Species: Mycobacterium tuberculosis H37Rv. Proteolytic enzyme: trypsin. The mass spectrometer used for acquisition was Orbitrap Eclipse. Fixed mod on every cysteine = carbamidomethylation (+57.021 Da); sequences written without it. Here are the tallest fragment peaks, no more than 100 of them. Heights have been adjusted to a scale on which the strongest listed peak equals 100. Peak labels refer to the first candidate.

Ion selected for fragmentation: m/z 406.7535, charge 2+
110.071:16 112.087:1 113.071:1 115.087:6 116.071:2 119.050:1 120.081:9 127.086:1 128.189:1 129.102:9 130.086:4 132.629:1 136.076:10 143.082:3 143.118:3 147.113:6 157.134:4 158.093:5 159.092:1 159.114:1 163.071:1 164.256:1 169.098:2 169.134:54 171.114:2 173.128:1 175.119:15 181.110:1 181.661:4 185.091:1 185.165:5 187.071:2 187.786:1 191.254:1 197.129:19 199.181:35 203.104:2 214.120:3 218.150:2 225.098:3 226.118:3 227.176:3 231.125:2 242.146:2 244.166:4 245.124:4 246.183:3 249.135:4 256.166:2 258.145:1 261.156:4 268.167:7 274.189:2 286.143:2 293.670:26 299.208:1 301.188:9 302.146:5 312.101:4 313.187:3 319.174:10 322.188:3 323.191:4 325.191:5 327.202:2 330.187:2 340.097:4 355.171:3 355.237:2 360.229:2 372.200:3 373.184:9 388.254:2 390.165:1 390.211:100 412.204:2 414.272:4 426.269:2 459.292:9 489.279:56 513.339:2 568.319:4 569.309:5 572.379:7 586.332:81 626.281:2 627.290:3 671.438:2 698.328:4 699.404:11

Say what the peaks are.
- Imm-R-NH3, 112.087
- VA-CO internal, 143.118
- y1-NH3, 158.093
- PV-CO internal, 169.134
- VA internal, 171.114
- y1, 175.119
- PV internal, 197.129
- a2, 199.181
- b2, 227.176
- y2-NH3, 245.124
- PVA internal, 268.167
- y6++, 293.670
- y3-NH3, 302.146
- y3, 319.174
- PVAG internal, 325.191
- y4-H2O, 372.200
- y4-NH3, 373.184
- y4, 390.211
- y5, 489.279
- y6-H2O, 568.319
- y6-NH3, 569.309
- y6, 586.332

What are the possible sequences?
LLPVAGSR, probability 99%
Likely also present: AAVIAAAVK [z=2] - b2 143.082, y1 147.113, y2 246.183, b4 355.237, y4 388.254, b5 426.269, y5 459.292, y6 572.379